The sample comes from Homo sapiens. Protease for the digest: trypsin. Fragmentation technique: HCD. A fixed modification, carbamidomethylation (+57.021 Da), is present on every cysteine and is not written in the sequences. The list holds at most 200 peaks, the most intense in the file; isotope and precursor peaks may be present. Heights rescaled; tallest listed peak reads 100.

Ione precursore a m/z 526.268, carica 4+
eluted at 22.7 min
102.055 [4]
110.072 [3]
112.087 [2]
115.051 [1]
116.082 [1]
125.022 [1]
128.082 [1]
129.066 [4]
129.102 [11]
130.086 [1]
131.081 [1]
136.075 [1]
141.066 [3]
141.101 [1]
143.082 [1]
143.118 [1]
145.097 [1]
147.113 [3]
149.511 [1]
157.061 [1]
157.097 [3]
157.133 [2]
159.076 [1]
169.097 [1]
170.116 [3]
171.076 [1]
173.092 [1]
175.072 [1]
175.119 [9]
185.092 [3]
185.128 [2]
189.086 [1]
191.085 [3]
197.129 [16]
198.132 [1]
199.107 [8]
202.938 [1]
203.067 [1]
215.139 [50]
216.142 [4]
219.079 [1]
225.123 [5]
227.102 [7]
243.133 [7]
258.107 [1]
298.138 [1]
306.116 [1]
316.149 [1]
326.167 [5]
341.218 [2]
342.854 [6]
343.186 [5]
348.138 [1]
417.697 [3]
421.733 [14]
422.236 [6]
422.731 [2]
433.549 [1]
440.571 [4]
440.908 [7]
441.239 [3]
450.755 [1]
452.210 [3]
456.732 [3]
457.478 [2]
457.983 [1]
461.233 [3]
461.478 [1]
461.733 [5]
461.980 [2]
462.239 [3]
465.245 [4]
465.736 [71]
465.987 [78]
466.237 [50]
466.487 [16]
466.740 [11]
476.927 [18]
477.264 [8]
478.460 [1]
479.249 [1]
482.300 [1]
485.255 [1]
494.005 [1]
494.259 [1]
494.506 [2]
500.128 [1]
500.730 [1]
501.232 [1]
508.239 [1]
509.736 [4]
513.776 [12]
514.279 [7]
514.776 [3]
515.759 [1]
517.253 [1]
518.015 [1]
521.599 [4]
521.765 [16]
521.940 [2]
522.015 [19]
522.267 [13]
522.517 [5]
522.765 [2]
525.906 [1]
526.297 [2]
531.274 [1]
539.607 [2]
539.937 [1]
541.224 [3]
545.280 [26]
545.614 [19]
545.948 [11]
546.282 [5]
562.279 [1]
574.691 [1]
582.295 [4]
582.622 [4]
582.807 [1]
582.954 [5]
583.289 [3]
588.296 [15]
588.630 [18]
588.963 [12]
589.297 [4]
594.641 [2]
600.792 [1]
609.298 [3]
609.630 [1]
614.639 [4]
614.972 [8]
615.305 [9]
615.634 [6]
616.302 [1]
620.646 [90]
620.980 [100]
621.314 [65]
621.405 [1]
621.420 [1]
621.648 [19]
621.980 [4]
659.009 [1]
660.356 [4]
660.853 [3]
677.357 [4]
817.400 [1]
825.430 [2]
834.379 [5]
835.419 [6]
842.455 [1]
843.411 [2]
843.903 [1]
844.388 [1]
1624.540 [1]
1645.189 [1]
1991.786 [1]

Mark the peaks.
620.980: y(17)^3 iso1 | 620.646: y(17)^3 | 465.987: y(17)^4 iso1 | 465.736: y(17)^4 | 621.314: y(17)^3 iso2 | 466.237: y(17)^4 iso2 | 215.139: a(2) | 545.280: y(15)^3 | 621.648: y(17)^3 iso3 | 545.614: y(15)^3 iso1 | 522.015: parent-NH3^4 | 588.630: y(16)^3 iso1 | 466.487: y(17)^4 iso3 | 521.765: parent-H2O^4 | 588.296: y(16)^3 | 421.733: y(8)^2 | 522.267: parent-NH3^4 iso1 | 513.776: y(10)^2 | 588.963: y(16)^3 iso2 | 545.948: y(15)^3 iso2 | 129.102: GV-CO internal | 175.119: y(1) | 199.107: PE-CO internal | 227.102: PE internal | 514.279: y(10)^2 iso1 | 243.133: b(2) | 342.854: y(10)^3 | 422.236: y(8)^2 iso1 | 343.186: y(10)^3 iso1 | 225.123: b(2)-H2O | 522.517: parent-NH3^4 iso2 | 546.282: y(15)^3 iso3 | 216.142: a(2) iso1 | 465.245: y(9)^2 | 521.599: y(14)^3 | 440.571: y(12)^3 | 582.295: y(11)^2 | 589.297: y(16)^3 iso3 | 102.055: a(1) | 660.356: y(12)^2 | 461.233: b(8)-H2O^2 | 541.224: PEAQD internal | 660.853: y(12)^2 iso1 | 514.776: y(10)^2 iso2 | 456.732: y(9)-NH3^2 | 157.097: GV internal | 185.092: PS internal | 110.072: imm. H | 522.765: parent-NH3^4 iso3 | 825.430: y(8)-NH3 | 494.506: y(18)^4 iso2 | 112.087: imm. R-NH3 | 494.259: y(18)^4 iso1 | 501.232: b(14)^3 | 485.255: y(4)-NH3 | 817.400: y(15)^2 | 842.455: y(8) | 494.005: y(18)^4 | 298.138: PEA internal

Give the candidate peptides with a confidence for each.
ELPEAQDRHPSPSGVGNRR [0.99]